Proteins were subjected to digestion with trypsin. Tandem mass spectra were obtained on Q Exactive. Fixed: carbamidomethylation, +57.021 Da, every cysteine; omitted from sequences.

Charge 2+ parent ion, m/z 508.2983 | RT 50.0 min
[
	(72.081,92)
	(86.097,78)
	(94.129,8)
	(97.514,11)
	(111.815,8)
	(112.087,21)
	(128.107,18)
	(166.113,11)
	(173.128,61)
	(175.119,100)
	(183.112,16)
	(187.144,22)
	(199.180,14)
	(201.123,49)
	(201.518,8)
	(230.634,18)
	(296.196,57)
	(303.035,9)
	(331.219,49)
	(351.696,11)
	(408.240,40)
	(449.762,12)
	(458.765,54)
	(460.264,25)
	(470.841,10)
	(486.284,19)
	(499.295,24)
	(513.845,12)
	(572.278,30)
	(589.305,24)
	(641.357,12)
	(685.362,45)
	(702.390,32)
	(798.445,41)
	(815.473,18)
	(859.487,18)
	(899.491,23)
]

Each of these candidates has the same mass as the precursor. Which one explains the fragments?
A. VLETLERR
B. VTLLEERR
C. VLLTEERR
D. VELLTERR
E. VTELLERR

Answer B: VTLLEERR.

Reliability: 99%
Fragment assignments: imm(V) = 72.081, imm(L/I) = 86.097, imm(R-NH3) = 112.087, a2 = 173.128, y1 = 175.119, b2-H2O = 183.112, b2 = 201.123, b3-H2O = 296.196, y2 = 331.219, y5 2+ = 351.696, y6 2+ = 408.240, y7-H2O 2+ = 449.762, y7 2+ = 458.765, y3 = 460.264, parent-H2O 2+ = 499.295, y4-NH3 = 572.278, y4 = 589.305, y5-NH3 = 685.362, y5 = 702.390, y6-NH3 = 798.445, y6 = 815.473, y7-NH3 = 899.491